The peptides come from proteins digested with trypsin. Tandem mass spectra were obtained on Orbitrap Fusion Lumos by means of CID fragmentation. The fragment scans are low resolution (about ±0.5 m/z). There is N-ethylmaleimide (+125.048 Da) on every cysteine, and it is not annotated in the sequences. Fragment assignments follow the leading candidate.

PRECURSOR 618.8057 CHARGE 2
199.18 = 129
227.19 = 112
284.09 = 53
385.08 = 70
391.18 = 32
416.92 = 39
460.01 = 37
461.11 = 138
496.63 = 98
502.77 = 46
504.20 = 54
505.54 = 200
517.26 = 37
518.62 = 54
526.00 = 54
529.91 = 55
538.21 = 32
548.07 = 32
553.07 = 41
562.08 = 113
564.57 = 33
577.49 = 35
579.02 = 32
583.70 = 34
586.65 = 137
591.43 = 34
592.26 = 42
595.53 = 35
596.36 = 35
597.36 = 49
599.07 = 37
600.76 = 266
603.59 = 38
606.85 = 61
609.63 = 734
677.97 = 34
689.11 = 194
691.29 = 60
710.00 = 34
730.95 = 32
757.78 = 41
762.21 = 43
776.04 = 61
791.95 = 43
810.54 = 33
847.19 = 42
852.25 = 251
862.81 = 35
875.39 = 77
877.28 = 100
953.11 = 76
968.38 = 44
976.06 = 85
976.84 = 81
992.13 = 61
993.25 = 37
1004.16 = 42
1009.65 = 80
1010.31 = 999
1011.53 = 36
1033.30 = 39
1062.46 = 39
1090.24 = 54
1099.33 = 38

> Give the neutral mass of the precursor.
Neutral mass = 2 × (m/z − 1.00728) = 1235.597 Da.

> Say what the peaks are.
{"199.18": "a2", "227.19": "b2", "284.09": "b3", "385.08": "b4", "461.11": "y4", "496.63": "y8-18(2+)", "505.54": "y8(2+)", "562.08": "y9(2+)", "609.63": "precursor-18(2+)", "689.11": "y5", "852.25": "y6", "1010.31": "y8", "1062.46": "b9"}

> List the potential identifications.
LIGTYCGTQR
Probability correct: 0.99

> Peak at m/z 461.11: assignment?
The peak at m/z 461.11 comes from y4, that is, the last 4 residues (GTQR), charge 1+.